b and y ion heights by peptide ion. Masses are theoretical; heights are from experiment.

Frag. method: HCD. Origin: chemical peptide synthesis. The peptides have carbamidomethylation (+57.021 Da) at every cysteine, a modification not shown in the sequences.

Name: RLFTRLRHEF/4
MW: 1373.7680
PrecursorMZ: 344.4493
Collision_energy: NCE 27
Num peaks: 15
166.086 62 y1
270.192 27 b2
315.203 21 b7^3+
337.708 7 b5^2+
360.889 98 b8^3+
403.904 100 b9^3+
417.261 6 b3
472.301 96 b7^2+
479.764 20 y7^2+
518.309 10 b4
540.831 6 b8^2+
553.299 14 y8^2+
609.841 5 y9^2+
674.410 3 b5
701.373 4 y5

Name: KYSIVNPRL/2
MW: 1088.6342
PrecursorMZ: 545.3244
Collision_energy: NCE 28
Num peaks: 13
292.166 16 b2
379.198 3 b3
385.256 8 y3
479.777 4 b8^2+
481.277 1 y8^2+
492.282 4 b4
499.299 14 y4
591.350 3 b5
598.367 28 y5
705.393 2 b6
711.451 15 y6
798.483 100 y7
961.547 67 y8

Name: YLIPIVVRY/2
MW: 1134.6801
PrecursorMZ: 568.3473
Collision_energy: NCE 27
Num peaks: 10
277.155 66 b2
373.732 34 y6^2+
390.239 7 b3
430.274 11 y7^2+
437.251 2 y3
536.319 5 y4
649.403 3 y5
746.456 100 y6
859.540 11 y7
972.624 1 y8

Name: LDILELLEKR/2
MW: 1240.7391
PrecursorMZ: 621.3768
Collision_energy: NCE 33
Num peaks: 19
175.119 17 y1
229.118 40 b2
303.214 31 y2
329.716 3 y5^2+
342.202 53 b3
394.237 5 y6^2+
432.257 19 y3
450.779 23 y7^2+
455.286 7 b4
507.321 38 y8^2+
545.341 35 y4
564.835 20 y9^2+
584.329 13 b5
658.425 57 y5
697.413 6 b6
787.467 100 y6
900.551 79 y7
1013.635 19 y8
1128.662 13 y9

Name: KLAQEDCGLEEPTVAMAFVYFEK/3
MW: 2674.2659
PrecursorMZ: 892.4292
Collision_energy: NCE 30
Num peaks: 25
147.113 13 y1
276.155 6 y2
423.224 21 y3
441.282 4 b4
570.325 5 b5
572.769 13 b10^2+
586.287 40 y4
637.290 13 b11^2+
685.356 31 y5
701.857 22 y12^2+
736.340 4 b13^2+
785.875 5 b14^2+
821.393 15 b15^2+
832.424 36 y6
845.382 4 b7
902.404 32 b8
903.461 51 y7
1015.488 46 b9
1034.502 65 y8
1105.539 100 y9
1144.530 39 b10
1204.607 26 y10
1273.573 89 b11
1305.655 18 y11
1402.708 46 y12

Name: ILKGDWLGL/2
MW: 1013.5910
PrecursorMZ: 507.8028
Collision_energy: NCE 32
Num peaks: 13
132.102 60 y1
189.123 100 y2
227.175 11 b2
302.207 5 y3
355.270 2 b3
357.203 5 b6^2+
412.292 5 b4
527.319 15 b5
713.398 61 b6
788.430 43 y7
826.482 26 b7
883.504 16 b8
901.514 25 y8

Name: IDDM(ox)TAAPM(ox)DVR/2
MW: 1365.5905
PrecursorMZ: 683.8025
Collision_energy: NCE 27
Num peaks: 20
175.119 6 y1
229.118 7 b2
274.187 22 y2
344.145 13 b3
389.214 4 y3
491.181 10 b4
512.234 3 y9^2+
536.250 2 y4
569.747 5 y10^2+
592.228 5 b5
627.260 4 y11^2+
633.302 100 y5
663.265 7 b6
704.340 56 y6
734.303 10 b7
775.377 42 y7
876.424 30 y8
1023.460 4 y9
1138.487 4 y10
1253.514 5 y11

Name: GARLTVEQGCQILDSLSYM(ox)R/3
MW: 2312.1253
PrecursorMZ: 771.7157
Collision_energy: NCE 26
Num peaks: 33
175.119 7 y1
285.167 6 b3
322.154 8 y2
398.251 5 b4
428.238 6 b8^2+
456.749 12 b9^2+
485.218 19 y3
499.299 11 b5
500.742 3 y8^2+
536.764 12 b10^2+
557.284 4 y9^2+
572.250 57 y4
598.367 26 b6
600.793 41 b11^2+
657.335 48 b12^2+
685.334 20 y5
701.329 4 y11^2+
713.877 11 b13^2+
727.410 33 b7
772.366 84 y6
793.869 2 y13^2+
814.907 4 b15^2+
855.468 29 b8
887.393 92 y7
912.490 20 b9
914.965 2 b17^2+
1000.477 100 y8
1072.520 16 b10
1113.561 25 y9
1200.579 24 b11
1241.620 9 y10
1313.663 13 b12
1458.672 2 y12

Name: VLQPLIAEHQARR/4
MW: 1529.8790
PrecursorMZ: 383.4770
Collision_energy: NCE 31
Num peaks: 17
175.119 12 y1
213.160 10 b2
265.662 5 y4^2+
289.823 2 y7^3+
334.191 25 y5^2+
341.218 11 b3
365.212 1 y9^3+
397.563 8 y10^3+
398.712 12 y6^2+
402.257 2 y3
434.231 100 y7^2+
438.271 4 b4
490.773 71 y8^2+
530.316 6 y4
547.315 40 y9^2+
595.841 46 y10^2+
667.375 2 y5